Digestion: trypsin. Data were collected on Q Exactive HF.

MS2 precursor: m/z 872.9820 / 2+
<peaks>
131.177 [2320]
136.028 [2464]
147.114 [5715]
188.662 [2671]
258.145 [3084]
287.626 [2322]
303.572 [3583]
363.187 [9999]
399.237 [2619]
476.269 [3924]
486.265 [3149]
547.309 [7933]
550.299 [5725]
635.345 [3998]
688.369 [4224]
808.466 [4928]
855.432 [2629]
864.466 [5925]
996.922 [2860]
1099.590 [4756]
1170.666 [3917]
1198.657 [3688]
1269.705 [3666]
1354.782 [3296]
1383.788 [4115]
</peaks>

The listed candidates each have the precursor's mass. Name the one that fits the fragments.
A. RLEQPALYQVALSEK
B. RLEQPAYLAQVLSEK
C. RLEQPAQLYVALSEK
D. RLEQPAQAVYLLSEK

Final answer: A, RLEQPALYQVALSEK. Ion matches (b and y): 12 for A, 7 for B, 10 for C and 6 for D.

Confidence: secure
What each peak is:
* 147.114 = y1
* 258.145 = y2-18
* 363.187 = y3
* 399.237 = b3
* 476.269 = y4
* 486.265 = b8^2
* 547.309 = y5
* 550.299 = b9^2
* 635.345 = b11^2
* 808.466 = b7
* 864.466 = precursor-17^2
* 1099.590 = b9
* 1170.666 = a10
* 1198.657 = b10
* 1269.705 = b11